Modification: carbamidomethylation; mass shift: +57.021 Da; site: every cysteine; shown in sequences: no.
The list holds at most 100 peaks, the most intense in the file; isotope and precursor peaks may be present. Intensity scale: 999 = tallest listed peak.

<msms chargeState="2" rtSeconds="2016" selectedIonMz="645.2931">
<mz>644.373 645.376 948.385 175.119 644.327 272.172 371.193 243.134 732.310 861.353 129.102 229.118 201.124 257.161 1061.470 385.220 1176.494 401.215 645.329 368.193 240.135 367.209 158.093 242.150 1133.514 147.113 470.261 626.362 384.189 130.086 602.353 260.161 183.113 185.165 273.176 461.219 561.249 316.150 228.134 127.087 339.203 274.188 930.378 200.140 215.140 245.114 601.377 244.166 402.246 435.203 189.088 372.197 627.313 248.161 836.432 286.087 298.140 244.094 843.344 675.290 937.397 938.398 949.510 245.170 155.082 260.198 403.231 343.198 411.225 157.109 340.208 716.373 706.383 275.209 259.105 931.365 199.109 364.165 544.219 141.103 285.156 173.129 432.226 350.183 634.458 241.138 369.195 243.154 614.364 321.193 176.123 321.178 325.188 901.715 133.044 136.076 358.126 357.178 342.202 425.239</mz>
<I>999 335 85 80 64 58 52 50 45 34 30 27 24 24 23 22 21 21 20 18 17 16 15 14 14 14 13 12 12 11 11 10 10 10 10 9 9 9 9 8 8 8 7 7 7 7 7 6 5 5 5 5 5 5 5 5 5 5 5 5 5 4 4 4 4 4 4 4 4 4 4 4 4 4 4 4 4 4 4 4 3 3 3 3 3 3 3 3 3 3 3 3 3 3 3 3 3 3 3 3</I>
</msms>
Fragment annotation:
y1	175.119
y3	401.215
y4	561.249
y5	675.290
y6	732.310
y7	861.353
y8	948.385
y9	1061.470
y10	1176.494
b2	229.118
b3	342.202
y1-H2O	157.109
y1-NH3	158.093
y3-NH3	384.189
y4-NH3	544.219
y7-H2O	843.344
y8-H2O	930.378
y8-NH3	931.365
b4-H2O	411.225
a2	201.124
int(N[Deamidated]IS-H2O)	298.140
int(N[Deamidated]IS)	316.150
immonium C(cam)	133.044
y1 isotope	176.123
Peptide matches:
1. IN[Deamidated]ISEGNCPER | 99%
Monoisotopic mass: 1288.5718 Da
Intensity explained: 18%
Backbone bonds with an ion: 9 of 10
Observed mass: 1288.572 Da
Residues the ladder does not order: P9-E10

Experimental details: Sample source (organism): Homo sapiens. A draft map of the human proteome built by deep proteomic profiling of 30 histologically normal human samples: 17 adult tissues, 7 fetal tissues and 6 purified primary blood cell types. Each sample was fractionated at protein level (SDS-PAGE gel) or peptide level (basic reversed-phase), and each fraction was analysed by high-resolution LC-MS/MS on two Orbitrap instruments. Experimental condition: clinical group: histologically normal; time: fetal; material: liver; extract: basic reversed-phase peptide fractionation; method: basic reversed-phase fractionation, LTQ Orbitrap Elite; fraction: 06. The digesting enzyme was trypsin. Fragmentation | HCD.